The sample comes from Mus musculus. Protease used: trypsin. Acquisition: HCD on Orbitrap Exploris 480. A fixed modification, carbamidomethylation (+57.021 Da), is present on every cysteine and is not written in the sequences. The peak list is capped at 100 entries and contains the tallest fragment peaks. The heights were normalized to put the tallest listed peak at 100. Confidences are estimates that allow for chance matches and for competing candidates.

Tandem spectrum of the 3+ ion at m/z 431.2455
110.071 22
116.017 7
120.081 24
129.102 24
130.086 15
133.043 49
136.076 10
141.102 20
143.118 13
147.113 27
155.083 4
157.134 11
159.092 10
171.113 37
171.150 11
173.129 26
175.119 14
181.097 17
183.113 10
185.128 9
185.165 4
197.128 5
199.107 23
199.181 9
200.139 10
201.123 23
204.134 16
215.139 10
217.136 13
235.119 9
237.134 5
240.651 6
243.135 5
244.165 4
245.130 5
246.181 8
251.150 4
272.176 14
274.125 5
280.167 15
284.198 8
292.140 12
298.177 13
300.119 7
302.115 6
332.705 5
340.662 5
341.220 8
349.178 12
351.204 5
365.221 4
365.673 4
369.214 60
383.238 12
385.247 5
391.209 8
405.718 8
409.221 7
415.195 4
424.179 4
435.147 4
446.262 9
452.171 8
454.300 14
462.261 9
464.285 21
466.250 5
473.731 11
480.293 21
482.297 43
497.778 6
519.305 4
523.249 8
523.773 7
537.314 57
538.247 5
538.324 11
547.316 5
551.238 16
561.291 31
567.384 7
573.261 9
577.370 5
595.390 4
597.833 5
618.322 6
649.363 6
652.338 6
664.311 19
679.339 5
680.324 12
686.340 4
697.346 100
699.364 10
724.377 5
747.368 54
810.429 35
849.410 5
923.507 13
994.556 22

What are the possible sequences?
PTVALLCGPHVK (confidence 99%)

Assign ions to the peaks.
147.113 y1 | 246.181 y2 | 383.238 y3 | 480.293 y4 | 240.651 y4++ | 537.314 y5 | 697.346 y6 | 349.178 y6++ | 810.429 y7 | 405.718 y7++ | 923.507 y8 | 462.261 y8++ | 994.556 y9 | 497.778 y9++ | 547.316 y10++ | 597.833 y11++ | 199.107 b2 | 298.177 b3 | 369.214 b4 | 482.297 b5 | 595.390 b6 | 523.773 b10++ | 129.102 y1-H2O | 130.086 y1-NH3 | 680.324 y6-NH3 | 340.662 y6-NH3++ | 181.097 b2-H2O | 280.167 b3-H2O | 351.204 b4-H2O | 464.285 b5-H2O | 577.370 b6-H2O | 171.113 a2 | 341.220 a4 | 454.300 a5 | 567.384 a6 | 155.083 int GP | 157.134 int AL-CO | 173.129 int TV-CO | 183.113 int TV-H2O | 185.128 int AL | 201.123 int TV | 235.119 int PH | 237.134 int HV | 284.198 int VAL | 292.140 int GPH | 385.247 int TVAL | 391.209 int GPHV | 452.171 int CGPH | 110.071 immonium H | 133.043 immonium C(cam)

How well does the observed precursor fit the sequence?
The theoretical m/z is 431.2446, which gives an error of +2.2 ppm.

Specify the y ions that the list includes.
y1, y2, y3, y4, y5, y6, y7, y8, y9, y10 and y11.